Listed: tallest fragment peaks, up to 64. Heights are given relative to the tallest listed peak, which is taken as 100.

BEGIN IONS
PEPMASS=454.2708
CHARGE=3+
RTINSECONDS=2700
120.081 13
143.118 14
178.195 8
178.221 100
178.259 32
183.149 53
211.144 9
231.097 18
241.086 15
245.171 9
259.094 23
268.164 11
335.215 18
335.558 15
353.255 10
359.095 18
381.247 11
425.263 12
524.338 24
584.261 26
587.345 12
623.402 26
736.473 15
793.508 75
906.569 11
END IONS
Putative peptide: EEVPIGIVVHLR
Reliability: 0.99
Mods: none | Formula: C62H105N17O17 | Mass error: +2.3 ppm | Cleavages seen: 5 of 11 | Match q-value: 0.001 | Observed mass: 1359.791 Da | Stretches of unproven order: V3-I5, G6-I7, H10-R12
Identified fragments:
y3: 425.26
y4: 524.34
y5: 623.40
y7: 793.51
b2: 259.09
b2-H2O: 241.09
a2: 231.10

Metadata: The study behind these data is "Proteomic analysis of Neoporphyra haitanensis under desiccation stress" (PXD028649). Taxon: Pyropia haitanensis. Sample conditions: material: thalli; treatment: desiccation to 5% relative water content. Digestion was done with trypsin. MS2 spectra: HCD, acquired on Orbitrap Fusion Lumos.